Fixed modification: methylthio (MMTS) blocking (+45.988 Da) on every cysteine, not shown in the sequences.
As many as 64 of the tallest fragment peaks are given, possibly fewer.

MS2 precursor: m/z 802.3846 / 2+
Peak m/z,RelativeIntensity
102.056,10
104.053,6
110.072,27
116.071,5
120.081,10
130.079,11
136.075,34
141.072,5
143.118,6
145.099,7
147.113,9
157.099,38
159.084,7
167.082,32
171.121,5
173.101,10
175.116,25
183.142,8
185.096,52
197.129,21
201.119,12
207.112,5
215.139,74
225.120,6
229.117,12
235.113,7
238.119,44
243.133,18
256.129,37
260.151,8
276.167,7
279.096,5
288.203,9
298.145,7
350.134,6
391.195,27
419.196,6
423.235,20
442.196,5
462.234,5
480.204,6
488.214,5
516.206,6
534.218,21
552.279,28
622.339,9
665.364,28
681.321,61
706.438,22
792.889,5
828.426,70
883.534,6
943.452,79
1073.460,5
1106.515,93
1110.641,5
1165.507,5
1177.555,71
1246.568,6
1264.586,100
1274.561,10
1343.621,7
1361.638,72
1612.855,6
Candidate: ELPSAYDYIEFTR (confidence 99%)
Chemical formula: C74H106N16O24 | Explained intensity: 66% | Cleavages seen: 10 of 12 | From protein: Spectrin alpha chain, non-erythrocytic 1 (SPTAN1, P07751) | Position in protein: 2460-2472 | Protein's organism: Gallus gallus
Ions assigned:
102.056 a_1
120.081 Imm-F
136.075 Imm-Y
215.139 a_2
238.119 internal-PSA-H2O
243.133 b_2
256.129 internal-PSA
276.167 y_2
279.096 internal-YD
350.134 internal-AYD
419.196 internal-PSAY
423.235 y_3
534.218 internal-PSAYD
552.279 y_4
665.364 y_5
681.321 y_11^2
828.426 y_6
943.452 y_7
1106.515 y_8
1177.555 y_9
1246.568 y_10-H2O
1264.586 y_10
1343.621 y_11-H2O
1361.638 y_11

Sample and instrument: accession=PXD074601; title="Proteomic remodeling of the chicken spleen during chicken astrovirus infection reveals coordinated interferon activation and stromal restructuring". Sample: Gallus gallus. Sample details: strain: specific-pathogen-free White Leghorn; material: spleen; time: 4 days post-infection. Enzymatic digestion was performed using trypsin. The instrument used was Q Exactive.